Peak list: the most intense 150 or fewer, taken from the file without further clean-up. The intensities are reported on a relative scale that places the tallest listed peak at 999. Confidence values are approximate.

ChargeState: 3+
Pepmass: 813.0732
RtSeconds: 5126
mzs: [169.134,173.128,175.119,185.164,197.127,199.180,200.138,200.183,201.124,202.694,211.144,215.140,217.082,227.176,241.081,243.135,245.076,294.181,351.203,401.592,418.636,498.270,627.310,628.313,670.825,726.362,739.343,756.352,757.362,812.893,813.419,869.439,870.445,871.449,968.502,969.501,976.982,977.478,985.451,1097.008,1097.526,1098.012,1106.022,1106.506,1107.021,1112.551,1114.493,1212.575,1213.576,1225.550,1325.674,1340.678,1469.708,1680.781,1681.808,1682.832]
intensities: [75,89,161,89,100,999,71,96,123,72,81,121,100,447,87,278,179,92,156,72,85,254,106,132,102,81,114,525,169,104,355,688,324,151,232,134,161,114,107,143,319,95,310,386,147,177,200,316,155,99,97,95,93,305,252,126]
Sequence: LLEEGSKPEEIDEVLEEFGFK (0.99)
Calculated mass: 2436.1948 Da | Precursor mass error: +1.2 ppm | Backbone bonds with an ion: 13 of 20 | Source protein: Peroxisomal bifunctional enzyme (EHHADH, A0AAA9SND8) | Location: 495-515 | Organism: Bos taurus
Assignments: 294.181 y2; 351.203 y3; 498.270 y4; 627.310 y5; 756.352 y6; 869.439 y7; 968.502 y8; 1212.575 y10; 1325.674 y11; 1680.781 y14; 976.982 y17 2+; 1106.022 y19 2+; 227.176 b2; 1112.551 b10; 1340.678 b12; 670.825 b12 2+; 1469.708 b13; 739.343 y6-NH3; 1097.008 y19-H2O 2+; 1097.526 y19-NH3 2+; 726.362 b13-H2O 2+; 199.180 a2; 215.140 int(LE-CO); 217.082 int(DE-CO); 243.135 int(LE); 245.076 int(DE); 200.183 a2 iso1; 757.362 y6 iso1; 870.445 y7 iso1; 871.449 y7 iso2; 969.501 y8 iso1; 977.478 y17 2+ iso1; 1213.576 y10 iso1

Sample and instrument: Origin (species): Bos taurus. Experimental condition: strain: German Holstein; material: kidney cortex and medulla; medium: total mixed ration, 15% crude protein. Proteins were subjected to digestion with trypsin. Mass spectrometer used: Q Exactive HF.